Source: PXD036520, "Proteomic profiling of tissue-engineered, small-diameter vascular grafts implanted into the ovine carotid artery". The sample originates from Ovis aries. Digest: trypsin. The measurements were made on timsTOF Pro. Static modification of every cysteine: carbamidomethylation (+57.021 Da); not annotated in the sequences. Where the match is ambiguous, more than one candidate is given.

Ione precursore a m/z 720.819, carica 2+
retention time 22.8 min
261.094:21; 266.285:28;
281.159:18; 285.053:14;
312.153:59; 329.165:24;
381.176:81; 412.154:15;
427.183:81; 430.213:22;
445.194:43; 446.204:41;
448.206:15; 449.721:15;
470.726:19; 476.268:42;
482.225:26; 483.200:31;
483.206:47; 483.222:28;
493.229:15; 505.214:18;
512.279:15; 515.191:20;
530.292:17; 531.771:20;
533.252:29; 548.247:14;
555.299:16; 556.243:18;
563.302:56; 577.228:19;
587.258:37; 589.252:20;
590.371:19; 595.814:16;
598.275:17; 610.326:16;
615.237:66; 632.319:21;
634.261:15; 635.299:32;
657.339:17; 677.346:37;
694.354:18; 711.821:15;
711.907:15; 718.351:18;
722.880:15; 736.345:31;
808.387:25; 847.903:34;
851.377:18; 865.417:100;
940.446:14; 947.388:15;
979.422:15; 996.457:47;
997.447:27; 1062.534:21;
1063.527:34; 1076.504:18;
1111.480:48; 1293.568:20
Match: ESIDMGMNSSKIE [very strong]
Mods: none
Share of listed intensity explained: 38%
Bonds covered: 8 of 12
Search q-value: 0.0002
Residues the ladder does not order: E1-I3, S10-I12
Ion assignments:
* 312.153 = b(3)-H2O
* 427.183 = b(4)-H2O
* 445.194 = b(4)
* 476.268 = y(4)
* 556.243 = y(10) 2+
* 563.302 = y(5)
* 615.237 = b(6)-H2O
* 677.346 = y(6)
* 711.821 = p-H2O 2+
* 808.387 = y(7)
* 865.417 = y(8)
* 979.422 = y(9)-NH3
* 996.457 = y(9)
* 1111.480 = y(10)
* 1293.568 = b(12)